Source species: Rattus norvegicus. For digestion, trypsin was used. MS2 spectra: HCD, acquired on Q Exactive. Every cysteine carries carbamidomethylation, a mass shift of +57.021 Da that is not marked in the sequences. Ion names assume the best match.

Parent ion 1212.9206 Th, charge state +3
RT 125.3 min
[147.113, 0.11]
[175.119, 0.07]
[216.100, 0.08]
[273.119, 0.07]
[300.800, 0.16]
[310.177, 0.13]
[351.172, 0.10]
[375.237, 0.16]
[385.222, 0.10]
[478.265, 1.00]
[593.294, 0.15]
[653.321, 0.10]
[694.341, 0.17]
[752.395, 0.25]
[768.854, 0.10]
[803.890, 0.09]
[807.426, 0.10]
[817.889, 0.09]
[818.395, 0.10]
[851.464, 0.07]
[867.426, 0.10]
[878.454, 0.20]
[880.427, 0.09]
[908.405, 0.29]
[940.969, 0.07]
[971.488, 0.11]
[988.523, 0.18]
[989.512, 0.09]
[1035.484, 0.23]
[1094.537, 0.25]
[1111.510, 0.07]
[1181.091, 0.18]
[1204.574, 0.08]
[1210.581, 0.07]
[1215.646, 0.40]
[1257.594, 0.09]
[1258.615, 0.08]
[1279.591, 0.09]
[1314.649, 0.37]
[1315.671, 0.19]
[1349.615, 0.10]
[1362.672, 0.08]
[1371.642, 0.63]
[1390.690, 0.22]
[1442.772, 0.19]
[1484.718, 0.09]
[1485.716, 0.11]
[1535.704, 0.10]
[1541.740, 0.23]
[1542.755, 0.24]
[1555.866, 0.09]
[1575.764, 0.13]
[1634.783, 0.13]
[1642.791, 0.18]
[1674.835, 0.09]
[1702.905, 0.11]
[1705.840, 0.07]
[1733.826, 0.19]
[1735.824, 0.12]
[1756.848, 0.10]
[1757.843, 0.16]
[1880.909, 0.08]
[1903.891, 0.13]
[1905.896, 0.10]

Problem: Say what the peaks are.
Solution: 147.113 -> y1, 310.177 -> y2, 478.265 -> y4, 593.294 -> y5, 694.341 -> y6, 807.426 -> y7, 878.454 -> y8, 1094.537 -> y10, 1257.594 -> y11, 1371.642 -> y13, 1484.718 -> y14, 1541.740 -> y15, 1642.791 -> y16, 1756.848 -> y17, 1903.891 -> y18, 908.405 -> b8, 1349.615 -> b13, 1535.704 -> b15, 1634.783 -> b16, 817.889 -> b16++, 1733.826 -> b17, 867.426 -> b17++, 1880.909 -> b18, 940.969 -> b18++, 989.512 -> y9-H2O, 1705.840 -> a17, 216.100 -> NT internal, 273.119 -> NTG internal, 818.395 -> b16++ isotope, 1485.716 -> y14 isotope, 1542.755 -> y15 isotope, 1757.843 -> y17 isotope

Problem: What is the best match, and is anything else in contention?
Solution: MKGYSFGHPSSVAGEVVFNTGLGGYSEALTDPAYK [0.99]

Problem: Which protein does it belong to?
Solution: Carbamoyl-phosphate synthase [ammonia], mitochondrial (Cps1, P07756), residues 56 to 90.

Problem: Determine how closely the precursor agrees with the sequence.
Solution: The deviation from the calculated m/z of 1212.9154 is +4.3 ppm.

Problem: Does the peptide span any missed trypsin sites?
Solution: The peptide has 1, after K2.

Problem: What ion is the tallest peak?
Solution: You are looking at y4 at m/z 478.265, which corresponds to the last 4 residues (PAYK), charge 1+.